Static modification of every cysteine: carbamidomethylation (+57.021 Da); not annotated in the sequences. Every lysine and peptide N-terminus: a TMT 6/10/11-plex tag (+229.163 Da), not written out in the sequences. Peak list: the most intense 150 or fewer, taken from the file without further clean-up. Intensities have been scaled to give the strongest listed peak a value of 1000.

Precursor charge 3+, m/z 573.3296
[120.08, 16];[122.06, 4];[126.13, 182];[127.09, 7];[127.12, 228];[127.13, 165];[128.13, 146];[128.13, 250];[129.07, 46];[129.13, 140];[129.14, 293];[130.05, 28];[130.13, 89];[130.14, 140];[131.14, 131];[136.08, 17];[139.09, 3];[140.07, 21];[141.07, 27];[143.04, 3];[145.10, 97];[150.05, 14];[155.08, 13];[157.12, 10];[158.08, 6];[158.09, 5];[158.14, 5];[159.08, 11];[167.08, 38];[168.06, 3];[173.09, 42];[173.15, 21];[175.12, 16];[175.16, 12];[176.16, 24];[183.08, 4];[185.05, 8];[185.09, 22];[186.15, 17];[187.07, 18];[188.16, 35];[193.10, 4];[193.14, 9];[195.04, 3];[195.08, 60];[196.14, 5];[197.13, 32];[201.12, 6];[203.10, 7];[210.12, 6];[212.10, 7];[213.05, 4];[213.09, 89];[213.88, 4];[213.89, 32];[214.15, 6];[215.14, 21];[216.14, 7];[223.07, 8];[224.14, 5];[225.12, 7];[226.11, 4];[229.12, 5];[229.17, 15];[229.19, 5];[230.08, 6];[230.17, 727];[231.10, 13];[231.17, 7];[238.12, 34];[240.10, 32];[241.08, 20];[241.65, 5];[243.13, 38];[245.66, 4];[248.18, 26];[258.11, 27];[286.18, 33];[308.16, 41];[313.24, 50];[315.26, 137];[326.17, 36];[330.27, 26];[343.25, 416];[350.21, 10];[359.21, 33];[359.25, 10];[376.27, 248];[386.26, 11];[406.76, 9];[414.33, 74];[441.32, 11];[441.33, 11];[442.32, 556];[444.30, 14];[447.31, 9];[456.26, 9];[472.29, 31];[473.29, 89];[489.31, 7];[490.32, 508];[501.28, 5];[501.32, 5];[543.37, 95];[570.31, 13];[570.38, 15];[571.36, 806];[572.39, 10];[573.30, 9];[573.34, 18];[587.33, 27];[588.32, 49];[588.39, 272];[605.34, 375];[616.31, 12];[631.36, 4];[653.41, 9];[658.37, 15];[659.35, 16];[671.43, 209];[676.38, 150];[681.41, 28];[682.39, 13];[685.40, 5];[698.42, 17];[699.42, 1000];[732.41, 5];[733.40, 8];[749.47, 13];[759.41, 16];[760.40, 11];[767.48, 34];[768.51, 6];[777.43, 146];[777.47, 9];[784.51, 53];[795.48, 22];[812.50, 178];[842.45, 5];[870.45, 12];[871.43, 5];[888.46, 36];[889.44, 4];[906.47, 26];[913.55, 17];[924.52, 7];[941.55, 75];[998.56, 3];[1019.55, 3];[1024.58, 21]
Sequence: LVEQLESAENK
Match probability: 0.99
Molecular formula: C69[13C]8H130N16[15N]2O25
Calculated monoisotopic mass: 1716.9664 Da
Mass error: +0.4 ppm
Order not shown by the fragments: S7-E9
Peak identities:
m/z 376.27: y1 +K
m/z 490.32: y2 +N
m/z 245.66: y2^2
m/z 777.43: y5 +SAE
m/z 906.47: y6 +E
m/z 1019.55: y7 +L
m/z 343.25: b1 +L
m/z 442.32: b2 +V
m/z 571.36: b3 +E
m/z 699.42: b4 +Q
m/z 812.50: b5 +L
m/z 941.55: b6 +E
m/z 359.25: y1-NH3
m/z 473.29: y2-NH3
m/z 759.41: y5-H2O
m/z 760.40: y5-NH3
m/z 888.46: y6-H2O
m/z 889.44: y6-NH3
m/z 681.41: b4-H2O
m/z 682.39: b4-NH3
m/z 795.48: b5-NH3
m/z 924.52: b6-NH3
m/z 315.26: a1
m/z 414.33: a2
m/z 543.37: a3
m/z 671.43: a4
m/z 784.51: a5
m/z 913.55: a6
m/z 141.07: int(SA-H2O)
m/z 159.08: int(SA)
m/z 201.12: int(VE-CO)
m/z 215.14: int(LE-CO)
m/z 225.12: int(LE-H2O)
m/z 229.12: int(VE)
m/z 240.10: int(EQ-H2O)
m/z 243.13: int(LE)
m/z 258.11: int(EQ)
m/z 230.17: intact tag
m/z 126.13: reporter ion
m/z 127.12: reporter ion
m/z 127.13: reporter ion
m/z 128.13: reporter ion
m/z 128.13: reporter ion
m/z 129.13: reporter ion
m/z 129.14: reporter ion
m/z 130.13: reporter ion
m/z 130.14: reporter ion
m/z 131.14: reporter ion
m/z 216.14: int(LE-CO) 13C
m/z 231.17: intact tag 13C

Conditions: The peptides come from proteins digested with trypsin. Spectra from Q Exactive HF. Multiply charged fragments may be listed at their singly charged m/z, since the data were charge-deconvoluted.